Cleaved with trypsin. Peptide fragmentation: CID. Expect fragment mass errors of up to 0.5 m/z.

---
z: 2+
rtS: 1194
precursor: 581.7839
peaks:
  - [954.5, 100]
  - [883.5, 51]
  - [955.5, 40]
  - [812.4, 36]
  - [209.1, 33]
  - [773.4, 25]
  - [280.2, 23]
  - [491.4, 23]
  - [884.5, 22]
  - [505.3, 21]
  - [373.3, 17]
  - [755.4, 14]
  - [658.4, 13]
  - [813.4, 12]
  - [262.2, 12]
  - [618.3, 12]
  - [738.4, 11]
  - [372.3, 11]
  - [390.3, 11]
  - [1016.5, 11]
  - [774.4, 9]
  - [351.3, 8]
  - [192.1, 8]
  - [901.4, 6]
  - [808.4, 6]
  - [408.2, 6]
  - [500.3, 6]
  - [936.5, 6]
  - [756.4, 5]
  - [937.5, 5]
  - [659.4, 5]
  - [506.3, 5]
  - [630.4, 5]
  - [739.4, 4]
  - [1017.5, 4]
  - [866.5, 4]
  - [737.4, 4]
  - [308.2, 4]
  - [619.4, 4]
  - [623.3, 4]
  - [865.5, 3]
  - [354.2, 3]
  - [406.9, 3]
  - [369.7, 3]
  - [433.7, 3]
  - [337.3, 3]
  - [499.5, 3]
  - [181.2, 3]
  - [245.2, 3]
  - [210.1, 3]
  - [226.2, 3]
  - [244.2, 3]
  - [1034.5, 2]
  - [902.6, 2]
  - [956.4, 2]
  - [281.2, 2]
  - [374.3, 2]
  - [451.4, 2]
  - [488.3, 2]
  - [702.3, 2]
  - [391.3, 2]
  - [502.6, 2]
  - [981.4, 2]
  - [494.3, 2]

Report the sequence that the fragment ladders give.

Precursor m/z 581.7839, charge 2+, neutral mass 1161.553 Da.

The y series goes from the C-terminus, and its starting value is water plus a proton (19.018):
y? 390.3: +371.3 = a stretch of undetermined residues
y? 505.3: +115.0 = D
y? 618.3: +113.0 = L/I
y? 755.4: +137.1 = H
y? 812.4: +57.0 = G
y? 883.5: +71.1 = A
y? 954.5: +71.0 = A
Delta (MH+ - last y): 208.1 = a gap that fits A + H (order open)

b series from the N-terminal end, starting value H+ (1.007):
b2 209.1: +208.1 = a gap that fits A + H (order open)
b3 280.2: +71.1 = A
b4 351.3: +71.1 = A
b5 408.2: +56.9 = G
b7 658.4: +250.2 = a gap that fits H + L/I, or S + Y (order open)
b8 773.4: +115.0 = D
b9 901.4: +128.0 = K/Q
b10 1016.5: +115.1 = D
Delta mass, final b ion to full peptide (MH+ minus water): 128.0 = K/Q

From these steps alone: <208.1>AAGHLD(K/Q)D(K/Q). L stands for leucine or isoleucine, which have the same mass.

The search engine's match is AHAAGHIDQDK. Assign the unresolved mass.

AH accounts for the 208.1 gap (calc. 208.096).
Total: 1161.553 Da calculated, 1161.553 Da from the precursor.

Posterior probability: 99%
Peaks accounted for: 181.2 a2; 192.1 b2-NH3; 209.1 b2; 244.2 y2-H2O; 245.2 y2-NH3; 262.2 y2 or b3-H2O; 280.2 b3; 351.3 b4; 372.3 y3-H2O; 373.3 y3-NH3; 374.3 y3-NH3 isotope; 390.3 y3; 391.3 y3 isotope; 408.2 b5; 488.3 y4-NH3; 505.3 y4; 506.3 y4 isotope; 618.3 y5; 619.4 y5 isotope; 658.4 b7; 659.4 b7 isotope; 737.4 y6-H2O; 738.4 y6-NH3; 739.4 y6-NH3 isotope; 755.4 y6; 756.4 y6 isotope; 773.4 b8; 774.4 b8 isotope; 812.4 y7; 813.4 y7 isotope; 865.5 y8-H2O; 866.5 y8-NH3; 883.5 y8; 901.4 b9; 902.6 b9 isotope; 936.5 y9-H2O; 954.5 y9; 955.5 y9 isotope; 1016.5 b10; 1017.5 b10 isotope